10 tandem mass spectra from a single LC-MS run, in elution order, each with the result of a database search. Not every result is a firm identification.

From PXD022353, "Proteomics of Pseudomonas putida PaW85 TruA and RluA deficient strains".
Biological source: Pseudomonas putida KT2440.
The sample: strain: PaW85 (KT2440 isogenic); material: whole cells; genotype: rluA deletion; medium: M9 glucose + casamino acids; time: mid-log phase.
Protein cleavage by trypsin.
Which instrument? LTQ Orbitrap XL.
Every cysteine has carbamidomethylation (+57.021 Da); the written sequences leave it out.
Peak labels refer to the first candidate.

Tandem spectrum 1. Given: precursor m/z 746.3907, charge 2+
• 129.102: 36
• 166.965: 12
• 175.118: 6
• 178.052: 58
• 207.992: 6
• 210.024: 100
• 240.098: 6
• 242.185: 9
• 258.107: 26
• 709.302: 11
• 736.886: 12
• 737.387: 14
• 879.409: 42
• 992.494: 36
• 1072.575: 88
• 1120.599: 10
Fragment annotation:
  175.118 y_1
  709.302 y_5
  879.409 y_7
  992.494 y_8
  258.107 b_2
  240.098 b_2-H2O
  736.886 precursor-H2O^2
  737.387 precursor-H2O^2 13C
Peptide call: EQLKLGISTWCR as its M+1 isotope
Probability: 0.99

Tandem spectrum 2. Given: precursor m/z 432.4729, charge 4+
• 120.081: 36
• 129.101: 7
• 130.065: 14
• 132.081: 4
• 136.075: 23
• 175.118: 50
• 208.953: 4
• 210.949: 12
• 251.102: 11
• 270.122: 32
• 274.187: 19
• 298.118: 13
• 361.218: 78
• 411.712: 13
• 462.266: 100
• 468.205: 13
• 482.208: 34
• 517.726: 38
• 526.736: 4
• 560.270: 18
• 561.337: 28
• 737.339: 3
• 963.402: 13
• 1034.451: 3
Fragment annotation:
  175.118 y_1
  274.187 y_2
  361.218 y_3
  462.266 y_4
  561.337 y_5
  526.736 b_8^2
  298.118 b_2-H2O
  963.402 b_7-H2O
  482.208 b_7-H2O^2
  1034.451 b_8-H2O
  517.726 b_8-H2O^2
  136.075 Y immonium
Peptide call: EWDYLHHAIVTSVR as its M+1 isotope
Probability: 0.90

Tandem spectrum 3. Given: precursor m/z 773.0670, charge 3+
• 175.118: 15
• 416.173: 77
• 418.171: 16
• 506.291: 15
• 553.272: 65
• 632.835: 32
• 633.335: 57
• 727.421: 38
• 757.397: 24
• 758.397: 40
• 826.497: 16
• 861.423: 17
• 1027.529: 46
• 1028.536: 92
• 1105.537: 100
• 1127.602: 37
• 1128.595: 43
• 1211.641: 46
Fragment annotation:
  175.118 y_1
  861.423 y_7
  1105.537 y_9
  553.272 y_9^2
  727.421 b_6
  826.497 b_7
  506.291 b_9^2
  1211.641 b_11
Peptide call: FRPNLVVQGAEPFAEDGWKR as its M+1 isotope
Probability: 0.90

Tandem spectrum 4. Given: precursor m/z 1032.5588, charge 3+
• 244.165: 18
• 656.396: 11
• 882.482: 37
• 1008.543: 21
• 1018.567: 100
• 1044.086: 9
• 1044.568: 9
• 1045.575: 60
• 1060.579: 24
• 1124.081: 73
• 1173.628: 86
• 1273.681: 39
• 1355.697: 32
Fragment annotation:
  656.396 y_6
  1008.543 y_19^2
  1044.086 y_20^2
  1124.081 y_21^2
  1173.628 y_22^2
  1273.681 y_24^2
Peptide call: LGITYSIVCASPAYIAQHGVAHKPADLLK as its M+2 isotope
Probability: 0.60

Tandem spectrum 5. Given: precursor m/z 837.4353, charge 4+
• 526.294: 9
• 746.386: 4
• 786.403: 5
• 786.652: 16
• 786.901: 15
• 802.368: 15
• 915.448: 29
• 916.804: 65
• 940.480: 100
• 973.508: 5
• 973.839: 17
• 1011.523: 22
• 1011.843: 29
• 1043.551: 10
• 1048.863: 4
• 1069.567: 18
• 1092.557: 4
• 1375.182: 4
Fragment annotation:
  802.368 y_7
  915.448 y_8
  1043.551 y_9
  746.386 y_13^2
  916.804 y_24^3
  940.480 y_25^3
  973.508 y_26^3
  1011.523 y_27^3
  526.294 b_5
  973.839 y_26^3 13C
Peptide call: ALQNVAPSQLADRNLFDFTSLKIDENATPR as its M+2 isotope
Probability: 0.65
Alternatives: ALQNVAPSQLADRN(+0.98)LFDFTSLKIDENATPR as its M+1 isotope (0.15)
The extra dalton could be deamidation or an isotope peak.

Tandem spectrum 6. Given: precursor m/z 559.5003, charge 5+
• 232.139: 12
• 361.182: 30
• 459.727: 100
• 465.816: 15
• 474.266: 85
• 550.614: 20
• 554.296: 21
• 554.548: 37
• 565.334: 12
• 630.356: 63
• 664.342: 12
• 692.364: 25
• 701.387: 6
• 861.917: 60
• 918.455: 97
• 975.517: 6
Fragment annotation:
  232.139 y_2
  361.182 y_3
  474.266 y_4
  630.356 y_6
  701.387 y_7
  861.917 b_17^2
  918.455 b_18^2
Peptide call: AFDQAGKPIAAVCHGAQLLAAAGVLEGR as its M+2 isotope
Probability: 0.90

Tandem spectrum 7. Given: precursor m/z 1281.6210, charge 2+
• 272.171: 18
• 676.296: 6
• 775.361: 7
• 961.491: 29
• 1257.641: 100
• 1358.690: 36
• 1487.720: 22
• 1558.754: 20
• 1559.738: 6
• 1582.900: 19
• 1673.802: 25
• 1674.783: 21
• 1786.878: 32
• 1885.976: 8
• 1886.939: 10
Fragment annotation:
  272.171 y_2
  961.491 y_8
  1257.641 y_11
  1358.690 y_12
  1487.720 y_13
  1558.754 y_14
  1673.802 y_15
  1786.878 y_16
  1885.976 y_17
  676.296 b_6
  775.361 b_7
Peptide call: TTSEAWVLDAETPQAPFTCLAPR as its M+1 isotope
Probability: 0.90

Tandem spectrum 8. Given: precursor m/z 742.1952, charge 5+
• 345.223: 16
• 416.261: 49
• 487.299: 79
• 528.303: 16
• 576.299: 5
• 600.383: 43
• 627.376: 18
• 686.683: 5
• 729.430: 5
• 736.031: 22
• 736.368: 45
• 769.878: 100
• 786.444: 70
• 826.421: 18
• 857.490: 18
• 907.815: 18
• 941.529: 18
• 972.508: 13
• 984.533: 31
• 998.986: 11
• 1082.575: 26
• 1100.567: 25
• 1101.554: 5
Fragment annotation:
  345.223 y_3
  416.261 y_4
  487.299 y_5
  600.383 y_6
  729.430 y_7
  786.444 y_8
  857.490 y_9
  972.508 y_10
  1100.567 y_12
  907.815 y_29^3
  528.303 b_5
  627.376 b_6
  984.533 b_9
  1082.575 y_12-H2O
  1101.554 b_22-NH3^2
Peptide call: TLIEAVQQTPGAGLTAAIDRPDSSLVGADAGELAALGR as its M+2 isotope
Probability: 0.75
Alternatives: TLIEAVQQTPGAGLTAAVDRPDSTLVGADAGELAALGR as its M+2 isotope (0.10)
Another sequence also explains some of the peaks.

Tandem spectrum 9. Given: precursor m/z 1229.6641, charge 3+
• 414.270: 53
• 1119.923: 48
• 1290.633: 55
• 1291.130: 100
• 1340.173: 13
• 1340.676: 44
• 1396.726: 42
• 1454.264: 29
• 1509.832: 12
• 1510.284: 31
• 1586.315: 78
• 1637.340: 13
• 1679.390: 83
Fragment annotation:
  414.270 y_4
  1290.633 y_24^2
  1340.173 y_25^2
  1396.726 y_26^2
  1679.390 y_31^2
  1119.923 y_31^3
  1291.130 y_24^2 13C
  1340.676 y_25^2 13C
Peptide call: SIKPEILILVGLCTHLGCSPTFRPEVAPADLGPK as its M+1 isotope
Probability: 0.60

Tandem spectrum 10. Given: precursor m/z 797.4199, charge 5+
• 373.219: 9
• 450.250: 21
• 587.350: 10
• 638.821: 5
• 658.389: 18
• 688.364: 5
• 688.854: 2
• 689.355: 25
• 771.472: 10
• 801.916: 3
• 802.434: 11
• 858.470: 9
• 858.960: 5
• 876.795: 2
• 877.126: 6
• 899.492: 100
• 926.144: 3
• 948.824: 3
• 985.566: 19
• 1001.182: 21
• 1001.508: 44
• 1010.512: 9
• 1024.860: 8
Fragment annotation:
  689.355 y_6
  802.434 y_7
  899.492 y_8
  450.250 y_8^2
  948.824 y_25^3
  638.821 b_12^2
  688.364 b_13^2
  801.916 b_15^2
  858.470 b_16^2
  1010.512 y_9-NH3
  1001.508 b_19-NH3^2
Peptide call: FAAHSAVVDLQHVLNLSESKPLAMSFYQPLTQVGER
Probability: 0.60